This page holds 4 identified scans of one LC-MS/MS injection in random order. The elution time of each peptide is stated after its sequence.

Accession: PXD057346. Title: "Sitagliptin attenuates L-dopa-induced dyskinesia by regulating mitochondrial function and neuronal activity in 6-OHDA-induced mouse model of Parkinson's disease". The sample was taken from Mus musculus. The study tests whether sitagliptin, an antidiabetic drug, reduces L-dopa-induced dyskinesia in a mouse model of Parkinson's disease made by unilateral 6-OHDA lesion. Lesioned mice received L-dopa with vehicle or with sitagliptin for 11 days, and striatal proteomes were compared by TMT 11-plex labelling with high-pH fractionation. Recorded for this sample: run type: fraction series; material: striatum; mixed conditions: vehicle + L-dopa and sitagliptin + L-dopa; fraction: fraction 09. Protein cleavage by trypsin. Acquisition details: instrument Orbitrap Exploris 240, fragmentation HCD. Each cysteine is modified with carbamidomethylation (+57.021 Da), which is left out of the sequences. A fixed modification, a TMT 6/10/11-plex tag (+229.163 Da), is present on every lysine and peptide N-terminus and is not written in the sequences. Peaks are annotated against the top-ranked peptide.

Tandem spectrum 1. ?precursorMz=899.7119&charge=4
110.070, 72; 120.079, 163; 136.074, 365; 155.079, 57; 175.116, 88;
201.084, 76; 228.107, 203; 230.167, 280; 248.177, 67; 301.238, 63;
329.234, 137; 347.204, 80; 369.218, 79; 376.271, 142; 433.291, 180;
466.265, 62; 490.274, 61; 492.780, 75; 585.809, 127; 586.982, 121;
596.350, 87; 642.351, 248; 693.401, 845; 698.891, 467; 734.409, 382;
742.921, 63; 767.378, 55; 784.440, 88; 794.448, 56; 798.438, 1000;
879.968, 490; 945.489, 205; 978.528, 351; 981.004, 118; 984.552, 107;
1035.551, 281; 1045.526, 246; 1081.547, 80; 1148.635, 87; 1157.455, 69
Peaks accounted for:
136.074  Y immonium
155.079  internal GP
201.084  internal AE
230.167  intact tag
301.238  a1
329.234  b1
347.204  y4^2
376.271  y1
433.291  y2
492.780  b7^2
585.809  b9^2
596.350  y3
642.351  b10^2
693.401  y4
698.891  b11^2
734.409  b12^2
794.448  y5
798.438  b13^2
879.968  b14^2
945.489  b15^2
978.528  y7
981.004  b16^2
984.552  b7
1035.551  y8
1045.526  b17^2
1148.635  y9
Top hit: VPSRVTN[Deamidated]GELLAQYMAEAASELGPSTPYGK, probability 95%
RT: 111.6 min

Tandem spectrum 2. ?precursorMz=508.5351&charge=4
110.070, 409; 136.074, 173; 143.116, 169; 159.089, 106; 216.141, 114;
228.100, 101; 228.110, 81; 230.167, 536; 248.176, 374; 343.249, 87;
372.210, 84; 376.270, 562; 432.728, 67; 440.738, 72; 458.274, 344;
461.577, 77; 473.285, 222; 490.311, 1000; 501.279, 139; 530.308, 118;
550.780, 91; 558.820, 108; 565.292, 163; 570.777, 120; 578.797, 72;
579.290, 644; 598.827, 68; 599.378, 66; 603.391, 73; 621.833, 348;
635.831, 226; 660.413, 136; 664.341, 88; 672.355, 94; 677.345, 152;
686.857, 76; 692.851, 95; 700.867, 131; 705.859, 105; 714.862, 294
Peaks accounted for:
110.070  H immonium
136.074  Y immonium
230.167  intact tag
343.249  b1
372.210  b4^2
376.270  y1
440.738  b5^2
458.274  b2
473.285  y2-NH3
490.311  y2
550.780  b7^2
570.777  b8-NH3^2
579.290  b8^2
603.391  y3
635.831  b9^2
660.413  y4
677.345  b10-H2O^2
705.859  b11-H2O^2
714.862  b11^2
Top hit: LN[Deamidated]ERHYGGLTGLNK, probability 99%
RT: 51.0 min

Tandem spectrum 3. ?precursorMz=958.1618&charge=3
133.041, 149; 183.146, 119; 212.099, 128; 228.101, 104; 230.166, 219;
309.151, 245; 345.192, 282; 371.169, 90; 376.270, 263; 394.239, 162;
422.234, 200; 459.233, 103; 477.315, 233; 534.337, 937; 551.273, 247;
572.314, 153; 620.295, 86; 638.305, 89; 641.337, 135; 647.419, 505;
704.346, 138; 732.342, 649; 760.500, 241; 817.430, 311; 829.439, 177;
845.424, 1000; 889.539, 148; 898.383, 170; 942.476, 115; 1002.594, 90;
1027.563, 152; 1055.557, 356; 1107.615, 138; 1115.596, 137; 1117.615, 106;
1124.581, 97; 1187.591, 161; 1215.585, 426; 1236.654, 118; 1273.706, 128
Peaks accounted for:
133.041  C(cam) immonium
212.099  internal PN
230.166  intact tag
309.151  internal PPN
345.192  b1
371.169  internal CLP
376.270  y1
422.234  internal PPNI
459.233  b2
477.315  y2
534.337  y3
551.273  internal PPNIE
572.314  b3
638.305  internal PPNIES
647.419  y4
704.346  a4
732.342  b4
760.500  y5
817.430  a5
829.439  y13^2
845.424  b5
889.539  y6
942.476  b6
1027.563  a7
1055.557  b7
1107.615  y8
1187.591  a8
1215.585  b8
1236.654  y9
Top hit: N[Deamidated]NLCLPICPPNIESMEILGTK, probability 95% / NN[Deamidated]LCLPICPPNIESMEILGTK, probability 5%
RT: 116.6 min

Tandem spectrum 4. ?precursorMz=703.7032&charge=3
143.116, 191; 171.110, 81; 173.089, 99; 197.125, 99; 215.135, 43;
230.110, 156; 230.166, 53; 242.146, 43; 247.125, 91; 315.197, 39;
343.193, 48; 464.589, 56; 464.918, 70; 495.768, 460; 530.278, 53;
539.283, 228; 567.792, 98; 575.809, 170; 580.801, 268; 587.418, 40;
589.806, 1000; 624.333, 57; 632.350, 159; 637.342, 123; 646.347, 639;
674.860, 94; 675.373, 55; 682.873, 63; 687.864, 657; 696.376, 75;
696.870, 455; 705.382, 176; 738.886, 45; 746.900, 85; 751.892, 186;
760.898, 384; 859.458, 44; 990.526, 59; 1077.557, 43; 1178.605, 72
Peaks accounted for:
143.116  internal GL-CO
171.110  internal GL
173.089  internal TA
197.125  internal TL-H2O
215.135  internal TL
230.110  internal TQ
230.166  intact tag
242.146  internal QI
247.125  y2
343.193  internal LTQ
495.768  b5^2
530.278  b6-H2O^2
539.283  b6^2
580.801  b7-H2O^2
587.418  b1
589.806  b7^2
637.342  b8-H2O^2
646.347  b8^2
687.864  b9-H2O^2
696.870  b9^2
751.892  b10-H2O^2
760.898  b10^2
859.458  b12-NH3^2
990.526  b5
1077.557  b6
1178.605  b7
Top hit: KACGDSTLTQITAGLD, probability 99%
RT: 73.7 min